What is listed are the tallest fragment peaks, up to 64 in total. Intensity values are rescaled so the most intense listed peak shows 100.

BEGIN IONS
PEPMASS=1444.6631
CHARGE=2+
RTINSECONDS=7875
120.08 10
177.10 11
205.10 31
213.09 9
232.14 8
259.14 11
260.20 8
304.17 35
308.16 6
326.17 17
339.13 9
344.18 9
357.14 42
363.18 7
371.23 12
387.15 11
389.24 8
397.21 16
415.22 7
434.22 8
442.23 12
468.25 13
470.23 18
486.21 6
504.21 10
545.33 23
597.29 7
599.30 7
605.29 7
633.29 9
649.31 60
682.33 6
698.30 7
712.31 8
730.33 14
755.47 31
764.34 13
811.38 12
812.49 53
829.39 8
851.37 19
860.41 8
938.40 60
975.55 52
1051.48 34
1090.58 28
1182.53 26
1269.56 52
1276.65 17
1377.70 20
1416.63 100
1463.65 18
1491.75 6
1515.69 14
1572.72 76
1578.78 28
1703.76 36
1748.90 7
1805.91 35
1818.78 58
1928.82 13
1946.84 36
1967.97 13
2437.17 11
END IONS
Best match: ETIAAEDVLQDMGVFSMISSDSQAMGR, near certain, 99%
Modified residues: none; Chemical formula: C119H194N32O45S3; Monoisotopic mass: 2887.3038 Da; Precursor error: +2.7 ppm; Bond coverage: 20 of 26; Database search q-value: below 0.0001; Protein: Urease subunit alpha (ureC, P67403); Location: 344-370; Protein's organism: Staphylococcus aureus; Precursor neutral mass: 2887.312 Da; Order not fixed by the main ion series: E1-I3, A5-D7, S22-Q23, G26-R27
Interpreted peaks:
232.14 y(2)
363.18 y(3)
434.22 y(4)
649.31 y(6)
764.34 y(7)
851.37 y(8)
938.40 y(9)
1051.48 y(10)
1182.53 y(11)
1269.56 y(12)
1416.63 y(13)
1515.69 y(14)
1572.72 y(15)
1703.76 y(16)
1818.78 y(17)
1946.84 y(18)
344.18 b(3)
415.22 b(4)
730.33 b(7)
829.39 b(8)
1928.82 y(18)-H2O
213.09 b(2)-H2O
326.17 b(3)-H2O
397.21 b(4)-H2O
468.25 b(5)-H2O
597.29 b(6)-H2O
712.31 b(7)-H2O
811.38 b(8)-H2O
387.15 int. AAED
120.08 F immonium
Apparently also in the isolation window: GFVFPGSDIYGGLSNTWDYGPLGVELK/2 at m/z 1444.71, with b(2) 205.10, y(2) 260.20, b(3) 304.17, y(3) 389.24, y(5) 545.33, y(7) 755.47, y(8) 812.49, y(9) 975.55, y(10) 1090.58, y(11) 1276.65, y(12) 1377.70, y(13) 1491.75, y(14) 1578.78, y(16) 1748.90, y(17) 1805.91

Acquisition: This sample is of Staphylococcus aureus origin. The proteins had been digested by trypsin. Measurements were performed with Orbitrap Fusion Lumos as the instrument.